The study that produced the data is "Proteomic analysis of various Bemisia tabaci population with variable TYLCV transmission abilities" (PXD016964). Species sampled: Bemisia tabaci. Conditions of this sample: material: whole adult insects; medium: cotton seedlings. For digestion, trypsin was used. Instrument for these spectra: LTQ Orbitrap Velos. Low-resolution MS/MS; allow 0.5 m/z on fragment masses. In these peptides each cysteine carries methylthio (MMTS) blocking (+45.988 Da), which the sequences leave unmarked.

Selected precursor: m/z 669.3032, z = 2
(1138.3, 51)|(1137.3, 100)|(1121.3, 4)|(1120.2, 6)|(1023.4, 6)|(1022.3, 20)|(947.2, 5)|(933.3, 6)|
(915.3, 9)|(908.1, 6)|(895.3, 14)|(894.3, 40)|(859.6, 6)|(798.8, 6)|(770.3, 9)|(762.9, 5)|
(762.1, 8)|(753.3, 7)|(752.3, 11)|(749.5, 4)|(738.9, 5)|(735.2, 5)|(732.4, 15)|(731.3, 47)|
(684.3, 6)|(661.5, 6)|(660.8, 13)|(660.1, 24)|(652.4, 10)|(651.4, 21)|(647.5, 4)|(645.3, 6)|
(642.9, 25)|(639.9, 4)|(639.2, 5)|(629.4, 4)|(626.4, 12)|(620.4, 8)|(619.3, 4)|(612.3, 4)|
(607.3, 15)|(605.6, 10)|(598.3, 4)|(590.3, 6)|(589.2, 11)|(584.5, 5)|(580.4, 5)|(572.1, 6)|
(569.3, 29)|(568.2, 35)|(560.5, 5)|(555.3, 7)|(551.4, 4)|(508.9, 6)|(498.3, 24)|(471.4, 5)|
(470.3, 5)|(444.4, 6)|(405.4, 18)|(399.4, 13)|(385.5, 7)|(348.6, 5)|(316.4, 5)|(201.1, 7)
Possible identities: {"TVDQYYYGSNK": 0.99}
Molecular formula: C60H84N14O21
Calculated mass: 1336.5935 Da
Precursor error: -1.3 ppm
Cleavages seen: 6 of 10
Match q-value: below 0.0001
Neutral mass: 1336.592 Da
Annotation:
y4	405.4
y5	568.2
y6	731.3
y7	894.3
y8	1022.3
y9	1137.3
b2	201.1
b5	607.3
b6	770.3
b7	933.3
b5-18	589.2
b6-18	752.3
b7-18	915.3
precursor-18(2+)	660.1
y6 isotope	732.4
y7 isotope	895.3
y8 isotope	1023.4
y9 isotope	1138.3